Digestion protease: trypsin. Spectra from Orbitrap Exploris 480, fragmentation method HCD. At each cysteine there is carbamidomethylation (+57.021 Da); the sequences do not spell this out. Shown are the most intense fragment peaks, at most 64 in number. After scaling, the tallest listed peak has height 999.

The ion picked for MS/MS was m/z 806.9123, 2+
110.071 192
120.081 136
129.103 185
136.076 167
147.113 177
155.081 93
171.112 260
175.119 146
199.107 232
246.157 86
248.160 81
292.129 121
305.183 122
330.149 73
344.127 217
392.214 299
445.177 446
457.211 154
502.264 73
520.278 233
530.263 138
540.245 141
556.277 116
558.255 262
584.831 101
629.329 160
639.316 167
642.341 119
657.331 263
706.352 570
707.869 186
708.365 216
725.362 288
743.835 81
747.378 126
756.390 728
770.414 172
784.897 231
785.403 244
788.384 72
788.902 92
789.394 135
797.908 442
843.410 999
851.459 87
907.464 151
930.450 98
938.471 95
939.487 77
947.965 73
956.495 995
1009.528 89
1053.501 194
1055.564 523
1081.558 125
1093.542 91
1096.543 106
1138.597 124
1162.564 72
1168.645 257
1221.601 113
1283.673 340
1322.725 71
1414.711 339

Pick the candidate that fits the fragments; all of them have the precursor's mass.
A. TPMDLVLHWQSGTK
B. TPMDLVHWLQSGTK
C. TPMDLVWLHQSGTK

Answer: A

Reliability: 99%
Assigned peaks: imm. H = 110.071, y1-H2O = 129.103, y1 = 147.113, a2 = 171.112, b2 = 199.107, y2 = 248.160, y3 = 305.183, b3 = 330.149, internal PMD = 344.127, y4 = 392.214, b4 = 445.177, internal PMDL = 457.211, y5-H2O = 502.264, y5 = 520.278, a5 = 530.263, b5-H2O = 540.245, internal PMDLV = 556.277, b5 = 558.255, y10++ = 584.831, a6 = 629.329, b6-H2O = 639.316, y11++ = 642.341, b6 = 657.331, y6 = 706.352, y12++ = 707.869, y12++ isotope = 708.365, y13-H2O++ = 747.378, y13++ = 756.390, b7 = 770.414, precursor-H2O++ = 797.908, y7 = 843.410, b8 = 907.464, y8-H2O = 938.471, y8 = 956.495, y9 = 1055.564, b9 = 1093.542, y10 = 1168.645, b10 = 1221.601, y11 = 1283.673, y12 = 1414.711